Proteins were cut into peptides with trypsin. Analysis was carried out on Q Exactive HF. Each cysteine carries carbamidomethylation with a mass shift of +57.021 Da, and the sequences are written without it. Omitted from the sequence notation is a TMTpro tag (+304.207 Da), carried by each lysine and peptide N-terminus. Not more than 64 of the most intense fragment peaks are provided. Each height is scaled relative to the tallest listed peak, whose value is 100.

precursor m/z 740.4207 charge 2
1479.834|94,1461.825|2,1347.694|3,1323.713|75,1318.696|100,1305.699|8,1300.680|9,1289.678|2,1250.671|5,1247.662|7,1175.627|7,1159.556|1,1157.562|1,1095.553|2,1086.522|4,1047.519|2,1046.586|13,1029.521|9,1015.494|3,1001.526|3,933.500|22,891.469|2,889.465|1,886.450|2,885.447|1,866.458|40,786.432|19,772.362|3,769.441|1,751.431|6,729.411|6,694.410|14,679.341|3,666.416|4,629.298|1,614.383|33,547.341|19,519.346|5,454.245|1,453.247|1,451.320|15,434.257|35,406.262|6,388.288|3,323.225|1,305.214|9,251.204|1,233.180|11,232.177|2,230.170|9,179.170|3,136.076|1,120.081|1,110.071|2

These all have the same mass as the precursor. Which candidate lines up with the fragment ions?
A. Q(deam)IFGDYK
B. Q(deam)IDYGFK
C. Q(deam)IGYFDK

A
In terms of matched b and y ions, the counts are 12 for A, 6 for B and 6 for C.

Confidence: 0.99
Interpreted peaks: 451.320 = y1, 614.383 = y2, 729.411 = y3, 786.432 = y4, 933.500 = y5, 1046.586 = y6, 434.257 = b1, 547.341 = b2, 694.410 = b3, 751.431 = b4, 866.458 = b5, 1029.521 = b6, 406.262 = a1, 519.346 = a2, 666.416 = a3, 1001.526 = a6, 1479.834 = parent, 120.081 = F immonium, 136.076 = Y immonium, 305.214 = intact tag